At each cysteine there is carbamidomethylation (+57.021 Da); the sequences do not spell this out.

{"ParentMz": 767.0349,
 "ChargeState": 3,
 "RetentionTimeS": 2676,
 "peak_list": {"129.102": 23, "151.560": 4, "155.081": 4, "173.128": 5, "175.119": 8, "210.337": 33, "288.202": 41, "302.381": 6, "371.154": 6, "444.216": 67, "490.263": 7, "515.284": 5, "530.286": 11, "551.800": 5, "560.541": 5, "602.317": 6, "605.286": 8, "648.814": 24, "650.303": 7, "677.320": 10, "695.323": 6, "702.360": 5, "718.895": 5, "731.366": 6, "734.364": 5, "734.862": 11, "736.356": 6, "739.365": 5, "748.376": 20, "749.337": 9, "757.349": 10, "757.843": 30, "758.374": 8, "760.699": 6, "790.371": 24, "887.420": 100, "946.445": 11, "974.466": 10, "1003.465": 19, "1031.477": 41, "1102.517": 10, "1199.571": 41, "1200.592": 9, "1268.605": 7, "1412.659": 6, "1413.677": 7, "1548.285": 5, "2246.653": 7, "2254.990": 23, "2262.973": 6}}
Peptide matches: {"DKASLSQTDGPPAGSPGQDSDLR": "firm, 98%"}
Elemental formula: C93H151N29O39
Calculated mass: 2298.0724 Da
Mass error: +4.6 ppm
Protein: Serine/threonine-protein kinase MRCK gamma (CDC42BPG, Q6DT37)
Protein's organism: Homo sapiens
Observed mass: 2298.083 Da
Order taken from the database: D1-L5, Q7-D9, G17-Q18, S20-D21
Fragment annotation: [(175.119, "y1"), (288.202, "y2"), (490.263, "y4"), (605.286, "y5"), (790.371, "y7"), (887.420, "y8"), (444.216, "y8++"), (974.466, "y9"), (1031.477, "y10"), (1102.517, "y11"), (1199.571, "y12"), (648.814, "y13++"), (677.320, "y14++"), (515.284, "b5"), (602.317, "b6"), (946.445, "b9"), (1003.465, "b10"), (1268.605, "b13"), (1412.659, "b15"), (155.081, "int(GP)"), (371.154, "int(TDGP)")]

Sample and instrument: The biological source of the sample is Homo sapiens. Sample details: material: cultured breast cancer cells; fraction: 01. Proteins were digested with trypsin. Ion dissociation was performed by HCD.